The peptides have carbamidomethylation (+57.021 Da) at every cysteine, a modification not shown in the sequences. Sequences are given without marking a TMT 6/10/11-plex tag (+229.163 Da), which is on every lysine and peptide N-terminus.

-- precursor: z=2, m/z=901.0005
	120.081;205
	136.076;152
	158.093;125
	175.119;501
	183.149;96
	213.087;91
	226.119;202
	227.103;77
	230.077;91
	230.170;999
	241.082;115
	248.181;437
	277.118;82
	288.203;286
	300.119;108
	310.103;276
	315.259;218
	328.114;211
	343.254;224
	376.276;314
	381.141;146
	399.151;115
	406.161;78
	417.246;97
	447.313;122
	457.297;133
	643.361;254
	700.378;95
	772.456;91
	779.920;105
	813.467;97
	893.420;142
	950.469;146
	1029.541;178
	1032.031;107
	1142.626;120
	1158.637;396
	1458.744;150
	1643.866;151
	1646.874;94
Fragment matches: y1+ at 175.119, y2+ at 288.203, y3+ at 417.246, y6+ at 772.456, y10+ at 1158.637, y13+ at 1458.744, b1+ at 343.254, b2+ at 457.297, b4+ at 643.361, b5+ at 700.378, b6+ at 813.467, b8+ at 1029.541, b9+ at 1142.626, y1-NH3+ at 158.093, a1+ at 315.259, tag ion at 230.170
Call: INADGISELIEELR (prob. 0.99)
Molecular formula: C75[13C]4H134N19[15N]O27; Monoisotopic mass: 1799.9832 Da; Explained intensity: 52%; Backbone bonds with an ion: 10 of 13; Residues the ladder does not order: A3-D4, S7-E8, I10-E11

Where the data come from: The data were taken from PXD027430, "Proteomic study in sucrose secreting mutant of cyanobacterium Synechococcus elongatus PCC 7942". Organism(s): Synechococcus elongatus PCC 7942 = FACHB-805. Sample details: strain: PCC 7942. Proteolytic enzyme: trypsin. What were the spectra measured on? Q Exactive HF.